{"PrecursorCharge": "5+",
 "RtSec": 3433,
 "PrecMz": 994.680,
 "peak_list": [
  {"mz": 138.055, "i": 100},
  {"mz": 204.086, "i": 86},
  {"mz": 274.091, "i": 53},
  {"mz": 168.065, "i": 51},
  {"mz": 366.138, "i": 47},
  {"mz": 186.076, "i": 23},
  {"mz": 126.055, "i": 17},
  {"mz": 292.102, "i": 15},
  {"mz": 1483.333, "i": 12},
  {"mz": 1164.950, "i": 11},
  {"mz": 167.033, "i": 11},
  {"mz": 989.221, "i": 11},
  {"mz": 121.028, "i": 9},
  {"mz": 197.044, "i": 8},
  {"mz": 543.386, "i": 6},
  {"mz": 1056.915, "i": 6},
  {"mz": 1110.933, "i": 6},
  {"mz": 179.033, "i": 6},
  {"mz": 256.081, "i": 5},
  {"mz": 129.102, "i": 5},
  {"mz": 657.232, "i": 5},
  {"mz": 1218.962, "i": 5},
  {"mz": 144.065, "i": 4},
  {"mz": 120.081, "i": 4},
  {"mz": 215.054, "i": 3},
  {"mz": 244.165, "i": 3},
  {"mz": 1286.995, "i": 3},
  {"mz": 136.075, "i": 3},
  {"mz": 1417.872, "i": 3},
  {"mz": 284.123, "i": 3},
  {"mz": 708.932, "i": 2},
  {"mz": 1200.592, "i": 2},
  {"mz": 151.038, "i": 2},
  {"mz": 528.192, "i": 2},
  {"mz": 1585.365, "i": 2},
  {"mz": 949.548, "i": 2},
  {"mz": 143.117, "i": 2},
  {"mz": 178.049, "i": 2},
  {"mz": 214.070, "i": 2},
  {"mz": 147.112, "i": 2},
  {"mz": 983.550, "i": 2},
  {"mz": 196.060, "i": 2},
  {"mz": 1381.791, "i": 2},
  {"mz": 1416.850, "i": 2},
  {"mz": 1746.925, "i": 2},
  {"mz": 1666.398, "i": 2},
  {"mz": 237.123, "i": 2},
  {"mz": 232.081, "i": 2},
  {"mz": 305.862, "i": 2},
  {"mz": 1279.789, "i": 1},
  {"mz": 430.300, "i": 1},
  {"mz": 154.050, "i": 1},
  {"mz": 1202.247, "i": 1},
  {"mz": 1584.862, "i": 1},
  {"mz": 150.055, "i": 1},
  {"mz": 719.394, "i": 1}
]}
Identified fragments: y1 at 147.112, y4 at 430.300, y5 at 543.386, b11 at 1279.789, b12 at 1416.850, b12^2+ at 708.932, y1-18 at 129.102, b2-18^2+ at 120.081, HexNAc fragment oxonium at 138.055, HexNAc fragment oxonium at 144.065, HexNAc-2H2O oxonium at 168.065, HexNAc-H2O oxonium at 186.076, HexNAc oxonium at 204.086, NeuAc-H2O oxonium at 274.091, NeuAc oxonium at 292.102, HexHexNAc oxonium at 366.138, Hex2HexNAc oxonium at 528.192, HexHexNAcNeuAc oxonium at 657.232, Y1^3+ at 989.221, Y2^3+ at 1056.915, Y3^3+ at 1110.933, Y4^3+ at 1164.950, Y5^3+ at 1218.962, Y0^2+ at 1381.791, Y1^2+ at 1483.333, Y2^2+ at 1584.862, Y4^2+ at 1746.925, imm. Y at 136.075, Y2^2+ isotope at 1585.365
Putative peptide: KQLVEIEKVVLHPN[Glycan:HexNAc4Hex5NeuAc2]YSQVDIGLIK isolated at M+2
Match confidence: probable
Other candidates: none found
Formula: C211H348N38O97
Calculated monoisotopic mass: 4966.3466 Da
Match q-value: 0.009
From protein: Haptoglobin (HP, P00738)
Position in protein: 228-251
Organism: Homo sapiens
Precursor neutral mass: 4968.364 Da (M+2 peak)
Stretches of unproven order: K1-L11, P13-D19, G21-I23

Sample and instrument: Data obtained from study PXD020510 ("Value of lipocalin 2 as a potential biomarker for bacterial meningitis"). organism=Homo sapiens. The proteins underwent trypsin digestion. Instrument | Q Exactive HF.